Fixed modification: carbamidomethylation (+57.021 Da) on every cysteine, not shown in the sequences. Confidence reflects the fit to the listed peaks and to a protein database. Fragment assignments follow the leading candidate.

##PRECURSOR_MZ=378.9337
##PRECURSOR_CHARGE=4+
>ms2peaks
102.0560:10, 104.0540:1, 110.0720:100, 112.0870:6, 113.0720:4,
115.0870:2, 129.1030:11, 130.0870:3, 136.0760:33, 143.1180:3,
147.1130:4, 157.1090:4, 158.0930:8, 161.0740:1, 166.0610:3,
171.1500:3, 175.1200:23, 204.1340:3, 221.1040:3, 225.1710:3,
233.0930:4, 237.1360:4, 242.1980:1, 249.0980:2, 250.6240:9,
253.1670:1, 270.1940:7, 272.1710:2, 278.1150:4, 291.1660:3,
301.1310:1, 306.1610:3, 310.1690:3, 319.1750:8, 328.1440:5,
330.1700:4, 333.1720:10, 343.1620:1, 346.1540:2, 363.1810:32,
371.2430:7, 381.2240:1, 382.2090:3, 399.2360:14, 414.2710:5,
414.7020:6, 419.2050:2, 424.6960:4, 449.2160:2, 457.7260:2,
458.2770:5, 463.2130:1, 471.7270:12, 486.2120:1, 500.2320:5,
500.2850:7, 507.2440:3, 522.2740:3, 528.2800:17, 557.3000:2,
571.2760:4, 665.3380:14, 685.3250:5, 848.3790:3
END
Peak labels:
  175.12 y1
  306.16 y2
  363.18 y3
  500.23 y4
  250.62 y4 2+
  571.28 y5
  685.33 y6
  343.16 y6 2+
  848.38 y7
  424.70 y7 2+
  270.19 b2
  399.24 b3
  528.28 b4
  665.34 b5
  333.17 b5 2+
  414.70 b6 2+
  471.73 b7 2+
  507.24 b8 2+
  157.11 y1-H2O
  158.09 y1-NH3
  346.15 y3-NH3
  253.17 b2-NH3
  381.22 b3-H2O
  382.21 b3-NH3
  463.21 b7-NH3 2+
  242.20 a2
  371.24 a3
  500.29 a4
  278.12 internal YN
  301.13 internal HY
  486.21 internal HYNA
  102.06 imm. E
  104.05 imm. M
  110.07 imm. H
  112.09 imm. R-NH3
  136.08 imm. Y
Assignment: RLEEHYNAHGMR, 99%
Modified residues: none
Molecular formula: C63H97N23O19S
Share of listed intensity explained: 79%
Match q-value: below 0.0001
From protein: Cleavage and polyadenylation specificity factor subunit 5 (NCU09014, Q7S0R9)
Position in protein: 58-69
Taxon: Neurospora crassa
Precursor neutral mass: 1511.706 Da

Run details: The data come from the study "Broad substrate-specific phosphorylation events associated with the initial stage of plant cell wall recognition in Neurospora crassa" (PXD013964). The material is from Neurospora crassa. Sample details: strain: FGSC 2489; genotype: wild type; medium: Vogel's salts, pre-grown on 2% sucrose; treatment: cellobiose; dose: 0.5%; time: 2 minute. Proteolytic enzyme: trypsin. The spectra were recorded on Q Exactive.